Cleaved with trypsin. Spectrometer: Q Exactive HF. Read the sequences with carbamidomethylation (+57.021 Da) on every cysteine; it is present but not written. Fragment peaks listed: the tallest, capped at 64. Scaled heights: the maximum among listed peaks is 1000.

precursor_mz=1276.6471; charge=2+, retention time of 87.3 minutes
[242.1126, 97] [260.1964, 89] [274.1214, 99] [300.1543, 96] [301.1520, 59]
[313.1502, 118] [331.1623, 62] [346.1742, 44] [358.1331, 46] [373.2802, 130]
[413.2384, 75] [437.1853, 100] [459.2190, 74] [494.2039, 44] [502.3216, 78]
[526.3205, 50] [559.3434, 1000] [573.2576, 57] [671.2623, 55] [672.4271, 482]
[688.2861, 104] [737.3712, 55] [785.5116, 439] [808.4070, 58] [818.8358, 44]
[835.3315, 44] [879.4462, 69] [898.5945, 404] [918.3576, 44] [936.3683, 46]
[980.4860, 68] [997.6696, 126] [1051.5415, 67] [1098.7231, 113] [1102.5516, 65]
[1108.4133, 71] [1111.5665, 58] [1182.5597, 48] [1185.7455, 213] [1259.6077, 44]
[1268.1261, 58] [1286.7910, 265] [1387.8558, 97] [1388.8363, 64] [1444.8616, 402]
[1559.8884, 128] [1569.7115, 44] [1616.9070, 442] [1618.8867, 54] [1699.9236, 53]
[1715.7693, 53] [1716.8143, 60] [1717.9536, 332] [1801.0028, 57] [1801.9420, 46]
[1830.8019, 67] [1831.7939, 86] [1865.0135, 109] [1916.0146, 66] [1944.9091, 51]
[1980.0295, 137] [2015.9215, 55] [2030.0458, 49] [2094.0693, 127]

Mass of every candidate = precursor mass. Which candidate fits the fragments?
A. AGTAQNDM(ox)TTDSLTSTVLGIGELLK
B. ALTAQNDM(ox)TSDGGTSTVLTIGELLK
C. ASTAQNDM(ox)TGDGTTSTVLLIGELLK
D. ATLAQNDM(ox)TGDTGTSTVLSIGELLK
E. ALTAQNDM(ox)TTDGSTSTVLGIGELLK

(C)
Compare the matched b and y ions: 6 for A, 5 for B, 27 for C, 5 for D and 5 for E.

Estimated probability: 99%
Matched peaks: 242.1126 (b3-H2O), 260.1964 (y2), 300.1543 (int IGE), 301.1520 (int TAQ), 313.1502 (b4-H2O), 331.1623 (b4), 358.1331 (int QND), 373.2802 (y3), 413.2384 (int LIGE), 459.2190 (b5), 502.3216 (y4), 559.3434 (y5), 573.2576 (b6), 671.2623 (b7-NH3), 672.4271 (y6), 688.2861 (b7), 785.5116 (y7), 835.3315 (b8), 898.5945 (y8), 918.3576 (b9-H2O), 936.3683 (b9), 997.6696 (y9), 1098.7231 (y10), 1102.5516 (y21-H2O 2+), 1108.4133 (b11), 1111.5665 (y21 2+), 1185.7455 (y11), 1268.1261 (parent-NH3 2+), 1286.7910 (y12), 1387.8558 (y13), 1444.8616 (y14), 1559.8884 (y15), 1616.9070 (y16), 1699.9236 (y17-H2O), 1717.9536 (y17), 1801.0028 (y18-CH4SO), 1865.0135 (y18), 1916.0146 (y19-CH4SO), 1980.0295 (y19), 2094.0693 (y20)